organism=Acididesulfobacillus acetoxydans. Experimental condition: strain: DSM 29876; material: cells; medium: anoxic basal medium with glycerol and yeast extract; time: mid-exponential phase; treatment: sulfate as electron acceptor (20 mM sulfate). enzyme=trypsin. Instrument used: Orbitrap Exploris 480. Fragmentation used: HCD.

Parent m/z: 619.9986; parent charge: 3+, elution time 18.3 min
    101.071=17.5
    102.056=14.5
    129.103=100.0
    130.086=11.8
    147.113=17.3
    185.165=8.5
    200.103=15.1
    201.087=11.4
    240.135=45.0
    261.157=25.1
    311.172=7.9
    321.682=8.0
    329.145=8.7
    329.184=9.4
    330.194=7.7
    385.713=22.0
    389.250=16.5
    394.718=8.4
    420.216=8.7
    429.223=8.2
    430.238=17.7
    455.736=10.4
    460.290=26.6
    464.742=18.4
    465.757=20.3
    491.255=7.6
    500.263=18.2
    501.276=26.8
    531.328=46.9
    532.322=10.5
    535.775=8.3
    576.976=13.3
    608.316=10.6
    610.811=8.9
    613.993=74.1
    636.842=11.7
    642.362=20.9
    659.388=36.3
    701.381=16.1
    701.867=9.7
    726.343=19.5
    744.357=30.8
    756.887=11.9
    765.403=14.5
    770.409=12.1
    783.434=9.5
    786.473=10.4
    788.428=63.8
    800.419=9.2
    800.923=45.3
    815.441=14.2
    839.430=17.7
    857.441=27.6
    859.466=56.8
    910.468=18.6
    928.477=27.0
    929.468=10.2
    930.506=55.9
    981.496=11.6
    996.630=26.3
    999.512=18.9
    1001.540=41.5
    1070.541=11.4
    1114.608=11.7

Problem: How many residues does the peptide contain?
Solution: 19 residues.

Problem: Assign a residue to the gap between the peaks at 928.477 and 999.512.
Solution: gap=71.035; residue=alanine (A); residue mass=71.037

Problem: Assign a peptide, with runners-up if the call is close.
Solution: EKAQESALAAAEQAAKGGK (0.99)

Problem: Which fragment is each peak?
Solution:
- imm. Q, 101.071
- a1, 102.056
- y1-H2O, 129.103
- y1-NH3, 130.086
- y1, 147.113
- internal-AQ, 200.103
- internal-AE, 201.087
- b2-H2O, 240.135
- y3, 261.157
- b3-H2O, 311.172
- y7-NH3++, 321.682
- internal-AQE, 329.145
- b3, 329.184
- y7++, 330.194
- y8-H2O++, 385.713
- y4, 389.250
- y8++, 394.718
- b8-H2O++, 420.216
- b8++, 429.223
- y9++, 430.238
- b9-H2O++, 455.736
- y5, 460.290
- b9++, 464.742
- y10++, 465.757
- b10-H2O++, 491.255
- b10++, 500.263
- y11++, 501.276
- y6, 531.328
- b11++, 535.775
- precursor-H2O+++, 613.993
- y14++, 636.842
- y7-NH3, 642.362
- y7, 659.388
- y15++, 701.381
- b7-H2O, 726.343
- b7, 744.357
- y16-NH3++, 756.887
- y16++, 765.403
- y8-H2O, 770.409
- y8, 788.428
- y17++, 800.923
- b8-H2O, 839.430
- b8, 857.441
- y9, 859.466
- b9-H2O, 910.468
- b9, 928.477
- y10, 930.506
- b10-H2O, 981.496
- b10, 999.512
- y11, 1001.540
- b11, 1070.541

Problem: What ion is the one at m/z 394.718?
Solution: What appears at m/z 394.718 is y8++, namely the last 8 residues (EQAAKGGK), charge 2+.

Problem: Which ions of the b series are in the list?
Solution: b3, b7, b8, b9, b10 and b11.